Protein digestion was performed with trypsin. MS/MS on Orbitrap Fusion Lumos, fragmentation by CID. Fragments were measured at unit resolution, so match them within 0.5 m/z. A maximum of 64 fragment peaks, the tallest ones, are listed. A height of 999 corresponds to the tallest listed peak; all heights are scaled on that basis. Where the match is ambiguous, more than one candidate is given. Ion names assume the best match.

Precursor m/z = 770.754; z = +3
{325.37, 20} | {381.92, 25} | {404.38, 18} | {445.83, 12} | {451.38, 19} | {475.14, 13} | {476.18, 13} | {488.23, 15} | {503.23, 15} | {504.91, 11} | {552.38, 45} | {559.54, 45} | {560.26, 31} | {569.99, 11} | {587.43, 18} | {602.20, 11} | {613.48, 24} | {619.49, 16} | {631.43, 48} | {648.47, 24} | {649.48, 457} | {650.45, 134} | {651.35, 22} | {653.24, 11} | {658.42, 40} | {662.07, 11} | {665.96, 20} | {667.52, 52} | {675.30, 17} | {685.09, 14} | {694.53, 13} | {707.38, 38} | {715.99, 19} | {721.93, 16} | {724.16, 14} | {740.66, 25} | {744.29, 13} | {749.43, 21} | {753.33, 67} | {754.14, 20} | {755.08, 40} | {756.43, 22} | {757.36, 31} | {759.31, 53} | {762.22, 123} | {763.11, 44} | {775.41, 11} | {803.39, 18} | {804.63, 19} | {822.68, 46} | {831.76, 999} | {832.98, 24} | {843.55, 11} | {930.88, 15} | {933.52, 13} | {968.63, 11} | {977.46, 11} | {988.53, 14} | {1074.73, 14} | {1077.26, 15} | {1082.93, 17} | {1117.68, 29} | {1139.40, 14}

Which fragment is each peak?
552.38: y_2 +TK(+304.21) | 649.48: y_3 +P | 325.37: y_3(2+) | 762.22: y_4 +L | 381.92: y_4(2+) | 1117.68: b_8 | 559.54: b_8(2+) | 667.52: b_10(2+) +SE | 831.76: b_13(2+) +SQL | 631.43: y_3-H2O | 822.68: b_13-H2O(2+) | 650.45: y_3+i | 763.11: y_4+i

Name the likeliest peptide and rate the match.
(+304.21)-VGDVQGQESESQLPTK(+304.21) (confident, 99%)

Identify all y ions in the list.
y2, y3 and y4.

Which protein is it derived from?
Deubiquitinating protein VCPIP1 (VCPIP1, Q96JH7), residues 676 to 691.

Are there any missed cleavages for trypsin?
Zero missed sites.